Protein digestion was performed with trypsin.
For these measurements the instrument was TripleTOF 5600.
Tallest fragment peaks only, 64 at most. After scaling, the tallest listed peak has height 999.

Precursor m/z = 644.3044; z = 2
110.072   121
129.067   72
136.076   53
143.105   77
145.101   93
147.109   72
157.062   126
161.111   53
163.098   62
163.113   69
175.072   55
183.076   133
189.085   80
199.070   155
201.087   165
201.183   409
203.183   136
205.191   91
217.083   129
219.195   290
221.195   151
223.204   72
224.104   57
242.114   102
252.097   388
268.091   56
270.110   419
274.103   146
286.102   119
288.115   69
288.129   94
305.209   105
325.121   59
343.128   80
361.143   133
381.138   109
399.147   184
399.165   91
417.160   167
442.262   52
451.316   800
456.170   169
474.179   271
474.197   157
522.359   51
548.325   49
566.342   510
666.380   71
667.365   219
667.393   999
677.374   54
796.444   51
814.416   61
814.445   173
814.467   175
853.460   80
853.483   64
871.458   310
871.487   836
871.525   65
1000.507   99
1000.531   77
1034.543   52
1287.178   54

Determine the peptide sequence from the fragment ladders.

Precursor m/z 644.3044 at 2+ works out to 1286.594 Da neutral mass.

y ions read from the C-terminal end; the starting point is water plus a proton (19.018):
y1 451.316: +432.298 = K(+304.21)
y2 566.342: +115.026 = D
y3 667.393: +101.051 = T
y4 814.467: +147.074 = F
y5 871.487: +57.020 = G
y6 1000.531: +129.044 = E
MH+ minus the last y ion: 287.07 = a stretch of undetermined residues

b ions: N-terminus first, starting mass one proton (1.007):
b2 201.087: +200.080 = a gap consistent with A + E
b3 288.115: +87.028 = S
b4 417.160: +129.045 = E
b5 474.179: +57.019 = G

From these steps alone: <gap 200.080>SEGFTDK[iTRAQ8plex].

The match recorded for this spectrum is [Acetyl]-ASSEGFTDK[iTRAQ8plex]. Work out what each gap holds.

[Acetyl]-AS weighs 200.080, for the gap of 200.080.
Whole peptide: calculated 1286.630 Da, measured 1286.594.

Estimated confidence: very high, 99%
Fragment ions: y3 (667.39) | y5 (871.49) | y1 (451.32) | y2 (566.34) | b3-H2O (270.11) | b5 (474.18) | b4-H2O (399.15) | y4 (814.47) | b5-H2O (456.17) | b4 (417.16) | b2 (201.09) | int(SE-H2O) (199.07) | int(SEG) (274.10) | b2-H2O (183.08) | int(SE) (217.08) | int(SS-H2O) (157.06) | whole tag (305.21) | int(SE-CO) (189.09) | y6 (1000.53) | b3 (288.12) | y5-H2O (853.48) | int(SS) (175.07) | y4-H2O (796.44) | y2-H2O (548.33)